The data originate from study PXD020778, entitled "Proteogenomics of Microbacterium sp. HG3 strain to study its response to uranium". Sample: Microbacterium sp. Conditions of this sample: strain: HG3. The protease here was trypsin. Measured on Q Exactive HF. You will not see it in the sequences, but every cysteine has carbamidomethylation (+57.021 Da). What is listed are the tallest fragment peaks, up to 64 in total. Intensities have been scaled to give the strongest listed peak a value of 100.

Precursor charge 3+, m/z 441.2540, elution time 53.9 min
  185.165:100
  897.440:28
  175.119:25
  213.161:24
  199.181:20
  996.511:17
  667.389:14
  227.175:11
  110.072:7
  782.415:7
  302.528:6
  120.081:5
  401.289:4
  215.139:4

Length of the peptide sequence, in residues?
11 residues in total.

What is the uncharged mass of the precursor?
1320.740 Da, calculated as (m/z − 1.00728) × 3.

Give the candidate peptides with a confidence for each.
VLIVDDHELIR - 99%

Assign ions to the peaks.
110.072 -> imm(H), 175.119 -> y1, 185.165 -> a2, 199.181 -> internal LI-28, 213.161 -> b2, 227.175 -> internal LI, 401.289 -> y3, 667.389 -> y5, 782.415 -> y6, 897.440 -> y7, 996.511 -> y8

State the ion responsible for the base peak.
m/z 185.165 corresponds to a2, i.e. the first 2 residues (VL), charge 1+, minus CO.

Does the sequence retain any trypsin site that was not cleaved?
Zero missed sites.

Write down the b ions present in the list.
b2.